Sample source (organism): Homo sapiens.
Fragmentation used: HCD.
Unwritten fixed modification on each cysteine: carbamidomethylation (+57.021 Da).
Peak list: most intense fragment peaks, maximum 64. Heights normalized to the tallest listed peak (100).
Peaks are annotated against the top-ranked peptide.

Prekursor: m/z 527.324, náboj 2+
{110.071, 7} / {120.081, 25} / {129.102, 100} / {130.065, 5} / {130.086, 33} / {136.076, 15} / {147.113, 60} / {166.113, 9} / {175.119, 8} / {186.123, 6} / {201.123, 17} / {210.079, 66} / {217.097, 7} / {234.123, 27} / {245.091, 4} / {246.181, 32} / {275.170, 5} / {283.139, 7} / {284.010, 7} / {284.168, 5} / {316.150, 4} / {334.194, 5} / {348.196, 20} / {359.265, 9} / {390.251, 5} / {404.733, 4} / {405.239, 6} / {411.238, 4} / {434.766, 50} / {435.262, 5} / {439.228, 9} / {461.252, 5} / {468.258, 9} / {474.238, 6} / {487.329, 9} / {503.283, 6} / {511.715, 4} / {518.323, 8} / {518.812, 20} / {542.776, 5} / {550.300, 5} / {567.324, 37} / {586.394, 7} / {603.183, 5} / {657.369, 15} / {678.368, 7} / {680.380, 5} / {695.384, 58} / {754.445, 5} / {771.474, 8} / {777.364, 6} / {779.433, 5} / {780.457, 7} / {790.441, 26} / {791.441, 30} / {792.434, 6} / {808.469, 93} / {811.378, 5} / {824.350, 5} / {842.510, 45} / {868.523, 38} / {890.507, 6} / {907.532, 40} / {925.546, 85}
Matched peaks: 147.113 y1, 246.181 y2, 359.265 y3, 487.329 y4, 586.394 y5, 771.474 y7, 868.523 y8, 434.766 y8 2+, 925.546 y9, 186.123 b2, 468.258 b5, 567.324 b6, 284.168 b6 2+, 695.384 b7, 348.196 b7 2+, 808.469 b8, 404.733 b8 2+, 907.532 b9, 129.102 y1-H2O, 130.086 y1-NH3, 754.445 y7-NH3, 550.300 b6-NH3, 791.441 b8-NH3, 890.507 b9-NH3, 518.323 precursor-H2O 2+, 518.812 precursor-NH3 2+, 283.139 int. PNA
Call: KGPNAVQLVK
Match confidence: confident, 99%
Formula: C47H84N14O13
Theoretical neutral mass: 1052.6342 Da
Share of listed intensity explained: 66%
Bonds covered: 8 of 9
Species: Homo sapiens
Residues whose order the peaks leave open: N4-A5